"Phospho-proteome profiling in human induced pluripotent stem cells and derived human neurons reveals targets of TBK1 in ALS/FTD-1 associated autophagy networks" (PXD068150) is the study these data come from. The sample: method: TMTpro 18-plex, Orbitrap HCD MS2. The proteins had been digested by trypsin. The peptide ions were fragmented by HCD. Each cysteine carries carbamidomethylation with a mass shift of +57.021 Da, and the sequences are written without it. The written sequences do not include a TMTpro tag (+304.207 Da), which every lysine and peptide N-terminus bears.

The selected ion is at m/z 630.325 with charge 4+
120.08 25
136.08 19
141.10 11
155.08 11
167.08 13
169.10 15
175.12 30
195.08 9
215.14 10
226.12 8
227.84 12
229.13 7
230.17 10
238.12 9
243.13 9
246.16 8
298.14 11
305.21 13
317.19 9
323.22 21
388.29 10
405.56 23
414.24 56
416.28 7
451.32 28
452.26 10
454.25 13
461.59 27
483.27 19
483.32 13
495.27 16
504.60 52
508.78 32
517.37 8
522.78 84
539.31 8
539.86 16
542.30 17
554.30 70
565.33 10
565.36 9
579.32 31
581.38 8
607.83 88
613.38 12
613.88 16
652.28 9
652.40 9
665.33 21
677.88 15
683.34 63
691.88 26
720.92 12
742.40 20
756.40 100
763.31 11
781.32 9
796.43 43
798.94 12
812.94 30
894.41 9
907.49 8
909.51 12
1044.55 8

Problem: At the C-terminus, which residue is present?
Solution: Arginine, i.e. R.

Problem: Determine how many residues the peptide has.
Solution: 20 residues.

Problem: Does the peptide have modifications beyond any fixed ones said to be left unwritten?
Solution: Yes, report phosphorylation on S16.

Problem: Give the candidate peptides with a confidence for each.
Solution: REPYGHLGPAELLEAS[+79.9663]PAAR (confidence 99%)

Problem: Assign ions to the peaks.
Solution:
b11^2: 756.40
b8^2: 607.83
b6^2: 522.78
y6-H3PO4: 554.30
y7-H3PO4: 683.34
y4: 414.24
b11^3: 504.60
y8-H3PO4: 796.43
b7^2: 579.32
y1: 175.12
b12^2: 812.94
b10^3: 461.59
b10^2: 691.88
b8^3: 405.56
immonium Y: 136.08
y5-H3PO4: 483.27
b12^3: 542.30
int PA: 169.10
cleaved tag: 305.21
b5^2: 454.25
y9-H3PO4: 909.51
int PA-CO: 141.10
int GP: 155.08
int PAE: 298.14
y7-H2O: 763.31
int EL-CO: 215.14
y7: 781.32
int EL: 243.13
y8: 894.41
y3: 317.19
y6: 652.28
y2: 246.16
b6: 1044.55
b5: 907.49
int GPA: 226.12
y2-NH3: 229.13

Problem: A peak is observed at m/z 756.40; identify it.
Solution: The peak at m/z 756.40 is the ion b11^2, which here means the first 11 residues (REPYGHLGPAE), charge 2+.